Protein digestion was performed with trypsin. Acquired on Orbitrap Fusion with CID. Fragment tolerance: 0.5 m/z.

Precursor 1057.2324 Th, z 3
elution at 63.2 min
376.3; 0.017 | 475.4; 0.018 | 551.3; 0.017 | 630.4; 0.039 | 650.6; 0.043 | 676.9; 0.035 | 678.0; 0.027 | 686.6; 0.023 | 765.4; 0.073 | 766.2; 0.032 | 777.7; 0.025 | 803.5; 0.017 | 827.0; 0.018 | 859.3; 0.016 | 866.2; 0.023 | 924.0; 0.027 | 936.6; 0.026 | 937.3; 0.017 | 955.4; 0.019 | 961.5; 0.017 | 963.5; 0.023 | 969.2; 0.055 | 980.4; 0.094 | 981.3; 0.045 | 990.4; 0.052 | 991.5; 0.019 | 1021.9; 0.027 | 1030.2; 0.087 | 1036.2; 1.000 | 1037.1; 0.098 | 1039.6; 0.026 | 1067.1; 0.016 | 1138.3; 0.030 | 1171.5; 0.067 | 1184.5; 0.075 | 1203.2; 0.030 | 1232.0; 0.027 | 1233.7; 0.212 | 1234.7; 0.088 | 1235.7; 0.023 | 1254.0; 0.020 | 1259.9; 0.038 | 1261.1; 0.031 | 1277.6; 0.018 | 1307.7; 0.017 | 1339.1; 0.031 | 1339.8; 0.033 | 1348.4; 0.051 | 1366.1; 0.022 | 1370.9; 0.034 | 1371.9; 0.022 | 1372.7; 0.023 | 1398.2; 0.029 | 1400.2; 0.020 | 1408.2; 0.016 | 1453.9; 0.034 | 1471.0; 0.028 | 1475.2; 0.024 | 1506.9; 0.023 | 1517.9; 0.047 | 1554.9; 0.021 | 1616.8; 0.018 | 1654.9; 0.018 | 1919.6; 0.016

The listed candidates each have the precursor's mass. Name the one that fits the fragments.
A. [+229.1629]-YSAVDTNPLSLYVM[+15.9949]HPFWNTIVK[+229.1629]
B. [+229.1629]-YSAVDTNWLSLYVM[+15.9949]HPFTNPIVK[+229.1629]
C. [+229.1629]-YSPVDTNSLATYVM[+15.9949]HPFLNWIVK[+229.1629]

Chosen: A ([+229.1629]-YSAVDTNPLSLYVM[+15.9949]HPFWNTIVK[+229.1629]). Per candidate, the matched b and y ions number 19 for A, 10 for B and 6 for C.

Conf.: 0.99
Fragment matches: 475.4: y2, 803.5: y5, 1233.7: y8, 1370.9: y9, 1517.9: y10, 1616.8: y11, 1203.2: y18^2, 551.3: b3, 765.4: b5, 980.4: b7, 777.7: b12^2, 969.2: b15^2, 1348.4: b21^2, 963.5: b7-NH3, 1372.7: b11-H2O, 766.2: b5 isotope, 981.3: b7 isotope, 1234.7: y8 isotope, 1371.9: y9 isotope